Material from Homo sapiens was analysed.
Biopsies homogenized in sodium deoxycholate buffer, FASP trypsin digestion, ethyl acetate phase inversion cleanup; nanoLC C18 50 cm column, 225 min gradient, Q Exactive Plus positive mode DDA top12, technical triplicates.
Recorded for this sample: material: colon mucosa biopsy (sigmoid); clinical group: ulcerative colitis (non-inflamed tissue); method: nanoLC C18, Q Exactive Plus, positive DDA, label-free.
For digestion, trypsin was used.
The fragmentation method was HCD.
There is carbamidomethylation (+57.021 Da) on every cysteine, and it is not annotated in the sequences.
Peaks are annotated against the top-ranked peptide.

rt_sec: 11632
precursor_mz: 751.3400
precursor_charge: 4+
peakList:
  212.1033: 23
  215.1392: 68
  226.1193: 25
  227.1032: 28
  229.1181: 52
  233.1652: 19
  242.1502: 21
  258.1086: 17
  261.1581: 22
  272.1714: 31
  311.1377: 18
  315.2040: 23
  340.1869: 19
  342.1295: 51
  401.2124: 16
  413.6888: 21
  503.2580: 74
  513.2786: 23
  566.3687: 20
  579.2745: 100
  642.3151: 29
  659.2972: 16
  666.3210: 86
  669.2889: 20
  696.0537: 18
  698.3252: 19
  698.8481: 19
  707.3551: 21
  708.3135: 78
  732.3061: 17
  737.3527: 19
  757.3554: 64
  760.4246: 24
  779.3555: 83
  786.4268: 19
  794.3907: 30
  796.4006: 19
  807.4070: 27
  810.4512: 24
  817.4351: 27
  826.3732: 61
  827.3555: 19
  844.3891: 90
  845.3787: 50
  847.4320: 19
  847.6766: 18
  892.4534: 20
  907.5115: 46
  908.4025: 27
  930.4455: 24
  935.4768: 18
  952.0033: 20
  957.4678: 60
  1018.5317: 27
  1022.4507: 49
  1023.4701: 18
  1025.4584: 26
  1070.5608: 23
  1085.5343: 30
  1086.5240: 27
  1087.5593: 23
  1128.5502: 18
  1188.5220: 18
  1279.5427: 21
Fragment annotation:
ion	m/z
y4	579.2745
b7	844.3891
y6	779.3555
y5	708.3135
b6	757.3554
b7-H2O	826.3732
b8	957.4678
y8	1022.4507
b9	1085.5343
b5	642.3151
y7	908.4025
b4	513.2786
b7-H2O²⁺	413.6888
y11	1279.5427
b7-NH3	827.3555
b12-NH3²⁺	698.3252
internal ADA	258.1086
Peptide: RQDLEDSLQAQQYFADANEAESWMR via the M+1 peak (confidence 0.65) or RQDLEDSLQAQQ(deam)YFADANEAESWMR (confidence 0.10) or RQDLEDSLQAQ(deam)QYFADANEAESWMR (confidence 0.10)